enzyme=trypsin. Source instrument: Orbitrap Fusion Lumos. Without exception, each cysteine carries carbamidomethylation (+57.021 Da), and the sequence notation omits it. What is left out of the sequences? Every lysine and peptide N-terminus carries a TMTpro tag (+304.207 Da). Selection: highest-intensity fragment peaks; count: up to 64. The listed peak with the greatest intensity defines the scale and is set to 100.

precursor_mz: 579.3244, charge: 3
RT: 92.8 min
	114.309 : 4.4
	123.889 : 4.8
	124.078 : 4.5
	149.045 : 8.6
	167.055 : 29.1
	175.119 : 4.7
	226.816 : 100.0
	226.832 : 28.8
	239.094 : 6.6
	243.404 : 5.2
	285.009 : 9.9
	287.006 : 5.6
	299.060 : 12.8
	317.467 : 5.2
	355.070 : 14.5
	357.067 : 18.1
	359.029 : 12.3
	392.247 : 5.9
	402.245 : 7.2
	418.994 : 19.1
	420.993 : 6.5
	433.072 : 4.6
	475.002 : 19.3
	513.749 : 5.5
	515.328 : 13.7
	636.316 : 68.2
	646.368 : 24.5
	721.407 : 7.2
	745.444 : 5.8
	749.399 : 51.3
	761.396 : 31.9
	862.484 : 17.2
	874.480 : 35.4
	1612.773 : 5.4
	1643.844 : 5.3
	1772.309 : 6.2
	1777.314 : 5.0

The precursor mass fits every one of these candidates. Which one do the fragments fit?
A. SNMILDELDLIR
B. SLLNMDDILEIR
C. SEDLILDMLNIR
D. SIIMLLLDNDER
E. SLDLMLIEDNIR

C

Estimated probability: 99%
Interpreted peaks:
- y1, 175.12
- b1, 392.25
- y3, 402.25
- y4, 515.33
- b3, 636.32
- y5, 646.37
- a4, 721.41
- b4, 749.40
- y6, 761.40
- b5, 862.48
- y7, 874.48